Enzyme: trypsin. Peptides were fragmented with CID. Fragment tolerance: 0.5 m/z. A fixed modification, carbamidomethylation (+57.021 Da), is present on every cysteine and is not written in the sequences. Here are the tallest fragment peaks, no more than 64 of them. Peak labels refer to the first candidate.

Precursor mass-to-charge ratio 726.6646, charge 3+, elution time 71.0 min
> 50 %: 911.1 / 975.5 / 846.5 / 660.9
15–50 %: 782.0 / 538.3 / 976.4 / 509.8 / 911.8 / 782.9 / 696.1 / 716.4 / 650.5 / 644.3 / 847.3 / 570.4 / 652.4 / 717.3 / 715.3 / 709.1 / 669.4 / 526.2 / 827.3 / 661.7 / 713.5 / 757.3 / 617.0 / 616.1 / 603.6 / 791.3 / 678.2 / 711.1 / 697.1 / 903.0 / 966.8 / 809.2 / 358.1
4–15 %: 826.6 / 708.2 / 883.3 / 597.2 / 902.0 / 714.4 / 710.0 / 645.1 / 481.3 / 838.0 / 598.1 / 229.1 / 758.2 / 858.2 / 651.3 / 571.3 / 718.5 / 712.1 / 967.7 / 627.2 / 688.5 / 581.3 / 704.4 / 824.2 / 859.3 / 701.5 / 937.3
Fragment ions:
y16 2+	911.1
y17 2+	975.5
y15 2+	846.5
y12 2+	660.9
y14 2+	782.0
y10 2+	538.3
y9 2+	509.8
y4	526.2
b5	616.1
b14 2+	791.3
b3	358.1
y5	597.2
b2	229.1
b7	858.2
y7	824.2
First choice: DLEEEIENMGGHLNAYTSR
Confidence: 99%
Competing matches: nothing close
PTMs: none
Molecular formula: C90H140N26O35S
Calculated monoisotopic mass: 2176.9695 Da
Precursor mass error: +1.1 ppm
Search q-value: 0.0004
Neutral mass: 2176.972 Da
Order not fixed by the main ion series: D1-L2, I6-E7, N8-M9, G11-H12, L13-N14, Y16-R19